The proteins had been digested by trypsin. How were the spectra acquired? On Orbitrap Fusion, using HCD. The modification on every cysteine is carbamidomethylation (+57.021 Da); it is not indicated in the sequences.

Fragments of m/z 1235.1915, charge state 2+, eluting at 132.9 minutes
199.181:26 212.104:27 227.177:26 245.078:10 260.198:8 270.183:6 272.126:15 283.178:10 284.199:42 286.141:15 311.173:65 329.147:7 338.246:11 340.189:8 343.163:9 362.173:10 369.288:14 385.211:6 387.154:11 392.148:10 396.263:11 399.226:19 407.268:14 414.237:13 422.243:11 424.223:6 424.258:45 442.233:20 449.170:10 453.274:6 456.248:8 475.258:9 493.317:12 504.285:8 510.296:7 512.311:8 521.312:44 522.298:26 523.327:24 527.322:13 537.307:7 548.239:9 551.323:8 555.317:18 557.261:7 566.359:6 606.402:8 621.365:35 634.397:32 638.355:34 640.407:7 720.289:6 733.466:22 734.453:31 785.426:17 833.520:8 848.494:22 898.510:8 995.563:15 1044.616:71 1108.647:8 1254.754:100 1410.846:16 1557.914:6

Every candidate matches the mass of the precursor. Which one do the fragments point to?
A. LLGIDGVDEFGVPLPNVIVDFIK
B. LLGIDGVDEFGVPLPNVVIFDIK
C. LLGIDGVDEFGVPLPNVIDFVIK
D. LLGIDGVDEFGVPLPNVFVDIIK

LLGIDGVDEFGVPLPNVIVDFIK, option A.

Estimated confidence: 0.99
Assignments:
ion	m/z
a2	199.181
b2	227.177
y2	260.198
int DGV	272.126
b3	284.199
int GID	286.141
int PNV	311.173
int GIDG	343.163
int VDF	362.173
int IDGV	385.211
int DGVD	387.154
int DEF	392.148
int LGID	399.226
y3	407.268
int PLPN	422.243
int LPNV	424.258
int DEFG	449.170
int IVDF	475.258
y4-H2O	504.285
b5	512.311
int PLPNV	521.312
y4	522.298
int PNVIV	523.327
b6-H2O	551.323
y5	621.365
int PLPNVI	634.397
int PNVIVD	638.355
y6	734.453
y7	833.520
y9	1044.616
y11	1254.754
y13	1410.846
y14	1557.914